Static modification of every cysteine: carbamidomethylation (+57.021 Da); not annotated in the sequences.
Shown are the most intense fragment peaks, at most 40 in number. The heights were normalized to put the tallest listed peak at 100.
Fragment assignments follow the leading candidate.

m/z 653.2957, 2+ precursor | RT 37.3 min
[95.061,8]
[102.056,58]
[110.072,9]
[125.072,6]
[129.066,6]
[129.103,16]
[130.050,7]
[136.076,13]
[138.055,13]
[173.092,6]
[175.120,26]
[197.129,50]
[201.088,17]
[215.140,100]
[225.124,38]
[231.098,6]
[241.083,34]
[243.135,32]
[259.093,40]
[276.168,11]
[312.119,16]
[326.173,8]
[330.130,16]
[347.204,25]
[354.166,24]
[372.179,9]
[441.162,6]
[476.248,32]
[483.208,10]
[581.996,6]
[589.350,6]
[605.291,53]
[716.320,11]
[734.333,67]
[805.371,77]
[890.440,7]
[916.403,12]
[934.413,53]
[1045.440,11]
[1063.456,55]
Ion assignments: 175.120 y1 +R, 276.168 y2 +T, 347.204 y3 +A, 476.248 y4 +E, 605.291 y5 +E, 734.333 y6 +E, 805.371 y7 +A, 934.413 y8 +E, 1063.456 y9 +E, 243.135 b2 +Q(+0.98)L, 372.179 b3 +E, 716.320 y6-H2O, 916.403 y8-H2O, 1045.440 y9-H2O, 225.124 b2-H2O, 354.166 b3-H2O, 483.208 b4-H2O, 102.056 a1, 215.140 a2, 173.092 int(AT), 201.088 int(EA), 231.098 int(EE-CO), 241.083 int(EE-H2O), 259.093 int(EE), 312.119 int(EEA-H2O), 330.130 int(EEA)
Call: Q(+0.98)LEEAEEEATR
Reliability: confident
Chemical formula: C52H84N14O25
Explained intensity: 84%
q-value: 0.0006
Precursor neutral mass: 1304.577 Da
Stretches of unproven order: Q1-L2

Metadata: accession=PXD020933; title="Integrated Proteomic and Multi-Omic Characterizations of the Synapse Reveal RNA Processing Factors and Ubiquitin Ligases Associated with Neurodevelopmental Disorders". Species listed for the study: Homo sapiens and Mus musculus. Proteins were proteolysed with trypsin. Acquisition: HCD on Q Exactive.